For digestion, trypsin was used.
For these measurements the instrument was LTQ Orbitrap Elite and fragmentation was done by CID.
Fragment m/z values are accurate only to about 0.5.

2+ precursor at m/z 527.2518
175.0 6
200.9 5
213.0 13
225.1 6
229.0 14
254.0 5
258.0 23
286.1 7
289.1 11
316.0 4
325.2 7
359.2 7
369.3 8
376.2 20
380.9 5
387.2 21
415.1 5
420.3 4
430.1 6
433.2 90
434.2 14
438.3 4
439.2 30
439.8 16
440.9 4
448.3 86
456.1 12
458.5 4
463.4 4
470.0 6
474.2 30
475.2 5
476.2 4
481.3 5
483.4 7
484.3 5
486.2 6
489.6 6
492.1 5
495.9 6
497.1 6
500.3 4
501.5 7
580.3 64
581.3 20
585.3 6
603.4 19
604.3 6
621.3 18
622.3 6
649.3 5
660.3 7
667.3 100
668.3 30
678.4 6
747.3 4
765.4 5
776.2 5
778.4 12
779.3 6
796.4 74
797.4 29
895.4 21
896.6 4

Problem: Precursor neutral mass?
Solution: (m/z − 1.00728) × 2 = 1052.489 Da.

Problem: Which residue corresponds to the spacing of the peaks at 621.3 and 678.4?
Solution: A residue mass of 57.0, that of glycine (G), matches the observed gap of 57.1.

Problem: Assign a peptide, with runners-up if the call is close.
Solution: SAVESFGSGGR
ID confidence: 0.99

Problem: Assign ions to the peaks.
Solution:
y3+	289.1
b4-H2O+	369.3
y4+	376.2
b4+	387.2
y5-H2O+	415.1
y5+	433.2
y5+ isotope	434.2
y9-H2O++	439.2
y9++	448.3
b5-H2O+	456.1
b5+	474.2
b5+ isotope	475.2
y6+	580.3
y6+ isotope	581.3
b6+	621.3
b6+ isotope	622.3
y7-H2O+	649.3
b7-H2O+	660.3
y7+	667.3
y7+ isotope	668.3
b7+	678.4
b8-H2O+	747.3
b8+	765.4
y8-H2O+	778.4
y8+	796.4
y8+ isotope	797.4
y9+	895.4
y9+ isotope	896.6

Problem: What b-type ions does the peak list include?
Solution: b4, b5, b6, b7 and b8.

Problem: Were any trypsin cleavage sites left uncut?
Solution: Missed sites: 0.